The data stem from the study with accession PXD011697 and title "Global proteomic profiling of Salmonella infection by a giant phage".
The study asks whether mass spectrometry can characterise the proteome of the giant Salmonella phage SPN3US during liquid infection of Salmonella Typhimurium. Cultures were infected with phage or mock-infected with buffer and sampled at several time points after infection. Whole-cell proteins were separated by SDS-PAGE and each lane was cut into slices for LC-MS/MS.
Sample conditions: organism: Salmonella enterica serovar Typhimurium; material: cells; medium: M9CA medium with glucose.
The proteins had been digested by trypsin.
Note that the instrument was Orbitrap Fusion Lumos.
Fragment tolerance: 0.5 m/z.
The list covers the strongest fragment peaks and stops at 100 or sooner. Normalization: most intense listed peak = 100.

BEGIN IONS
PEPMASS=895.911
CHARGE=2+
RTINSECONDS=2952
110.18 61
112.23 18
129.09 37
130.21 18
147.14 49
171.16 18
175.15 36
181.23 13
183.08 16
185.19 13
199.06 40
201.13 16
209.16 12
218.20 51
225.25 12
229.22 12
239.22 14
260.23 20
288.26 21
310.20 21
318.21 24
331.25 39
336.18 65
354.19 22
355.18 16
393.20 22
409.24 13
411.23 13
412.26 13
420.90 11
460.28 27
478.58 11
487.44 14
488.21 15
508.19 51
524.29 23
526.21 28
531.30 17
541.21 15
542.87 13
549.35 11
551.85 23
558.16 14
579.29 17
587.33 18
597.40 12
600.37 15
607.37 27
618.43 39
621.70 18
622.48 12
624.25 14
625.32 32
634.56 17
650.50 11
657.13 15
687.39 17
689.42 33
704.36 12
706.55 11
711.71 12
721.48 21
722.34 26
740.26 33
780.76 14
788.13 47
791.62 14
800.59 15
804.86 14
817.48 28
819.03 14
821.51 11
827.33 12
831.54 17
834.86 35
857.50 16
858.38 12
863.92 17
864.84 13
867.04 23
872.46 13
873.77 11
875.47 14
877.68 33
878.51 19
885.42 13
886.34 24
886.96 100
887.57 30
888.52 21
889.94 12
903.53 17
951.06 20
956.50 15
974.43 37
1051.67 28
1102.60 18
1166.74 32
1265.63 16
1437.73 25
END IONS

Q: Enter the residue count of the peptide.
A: It has 17 residues.

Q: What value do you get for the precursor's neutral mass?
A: 1789.807 Da = 2 × (m/z − 1.00728).

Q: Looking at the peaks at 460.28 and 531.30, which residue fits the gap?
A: For a gap of 71.02, the match is alanine (A), with residue mass 71.04.

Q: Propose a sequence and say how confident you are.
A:
1) [Acetyl]-SSHGDVDYAQASAELAK (confidence 0.90)

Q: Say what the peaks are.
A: [(110.18, "Imm-H"), (129.09, "y1-H2O"), (147.14, "y1"), (199.06, "b2-H2O"), (201.13, "y2-NH3"), (218.20, "y2"), (331.25, "y3"), (336.18, "b3-H2O"), (354.19, "b3"), (393.20, "b4-H2O"), (409.24, "y8^2"), (411.23, "b4"), (460.28, "y4"), (508.19, "b5-H2O"), (526.21, "b5"), (531.30, "y5"), (600.37, "y6-H2O"), (607.37, "b6-H2O"), (618.43, "y6"), (625.32, "b6"), (689.42, "y7"), (722.34, "b7-H2O"), (740.26, "b7"), (788.13, "y15^2"), (817.48, "y8"), (831.54, "y16^2"), (885.42, "b8-H2O"), (886.96, "p-H2O^2"), (888.52, "y9"), (903.53, "b8"), (956.50, "b9-H2O"), (974.43, "b9"), (1051.67, "y10"), (1102.60, "b10"), (1166.74, "y11"), (1265.63, "y12"), (1437.73, "y14")]

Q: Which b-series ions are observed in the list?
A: b3, b4, b5, b6, b7, b8, b9 and b10.